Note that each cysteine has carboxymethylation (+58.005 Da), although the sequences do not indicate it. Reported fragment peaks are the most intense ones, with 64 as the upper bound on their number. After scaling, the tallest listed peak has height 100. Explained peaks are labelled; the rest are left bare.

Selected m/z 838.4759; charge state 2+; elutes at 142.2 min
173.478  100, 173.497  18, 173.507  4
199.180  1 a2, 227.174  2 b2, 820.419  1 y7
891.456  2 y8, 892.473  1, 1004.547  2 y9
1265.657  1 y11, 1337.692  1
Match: ILLANFLAQTEALMK
P(correct): 0.90
Modified residues: none | Chemical formula: C77H130N18O21S | Explained intensity: 7% | Bond coverage: 5 of 14 | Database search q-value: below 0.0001 | Observed mass: 1674.937 Da | Order not shown by the fragments: L3-A4, N5-F6, Q9-K15

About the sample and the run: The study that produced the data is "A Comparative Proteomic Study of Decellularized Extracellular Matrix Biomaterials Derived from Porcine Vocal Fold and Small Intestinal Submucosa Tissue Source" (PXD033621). The sample analysed here came from Sus scrofa. Conditions of this sample: material: vocal fold; treatment: decellularized. Enzymatic digestion was performed using trypsin. Mass spectrometer used: Orbitrap Fusion.